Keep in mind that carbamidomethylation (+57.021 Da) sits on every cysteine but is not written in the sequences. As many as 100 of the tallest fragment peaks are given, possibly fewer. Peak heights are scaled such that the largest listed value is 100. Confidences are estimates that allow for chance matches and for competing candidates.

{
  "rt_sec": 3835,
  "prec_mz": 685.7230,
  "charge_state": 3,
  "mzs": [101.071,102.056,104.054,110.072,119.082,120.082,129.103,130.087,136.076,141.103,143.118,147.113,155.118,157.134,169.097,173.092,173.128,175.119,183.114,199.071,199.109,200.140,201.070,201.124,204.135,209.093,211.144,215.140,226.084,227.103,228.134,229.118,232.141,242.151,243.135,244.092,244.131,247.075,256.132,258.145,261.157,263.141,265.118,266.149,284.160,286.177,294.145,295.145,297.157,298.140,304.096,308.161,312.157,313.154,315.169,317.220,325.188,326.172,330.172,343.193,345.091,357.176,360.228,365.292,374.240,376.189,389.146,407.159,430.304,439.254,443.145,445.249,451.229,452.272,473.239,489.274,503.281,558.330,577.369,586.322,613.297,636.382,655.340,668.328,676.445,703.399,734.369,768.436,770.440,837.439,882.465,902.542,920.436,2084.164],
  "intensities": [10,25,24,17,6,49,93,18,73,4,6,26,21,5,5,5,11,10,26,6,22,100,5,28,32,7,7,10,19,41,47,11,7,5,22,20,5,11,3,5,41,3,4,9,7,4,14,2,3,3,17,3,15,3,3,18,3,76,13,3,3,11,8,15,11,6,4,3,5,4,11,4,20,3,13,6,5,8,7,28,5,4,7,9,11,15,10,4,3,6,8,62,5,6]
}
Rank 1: NLSNKPIDLSAPEVFLIGK, 99%
Calculated mass: 2054.1412 Da; Mass error: +2.9 ppm; Intensity explained: 46%; Backbone bonds with an ion: 10 of 18; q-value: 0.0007; From protein: DNA replication and repair protein RecF (recF, A0AAE6IR10); Location: 13-31; Measured neutral mass: 2054.147 Da
Assigned peaks: 102.056 = Imm-E, 120.082 = Imm-F, 129.103 = y(1)-H2O, 130.087 = y(1)-NH3, 147.113 = y(1), 200.140 = a(2), 204.135 = y(2), 228.134 = b(2), 256.132 = internal SAP, 297.157 = b(3)-H2O, 298.140 = b(3)-NH3, 315.169 = b(3), 317.220 = y(3), 326.172 = internal PID, 360.228 = internal VFL, 376.189 = internal EVF, 430.304 = y(4), 439.254 = internal PIDL, 473.239 = internal PEVF, 489.274 = b(9)-H2O 2+, 577.369 = y(5), 586.322 = internal PEVFL, 676.445 = y(6), 882.465 = b(8), 902.542 = y(8)

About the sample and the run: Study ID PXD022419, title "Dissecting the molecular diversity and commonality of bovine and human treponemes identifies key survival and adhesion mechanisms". Sample conditions: material: cell pellet. The protein sample was treated with trypsin for digestion. Mass spectrometer: Q Exactive.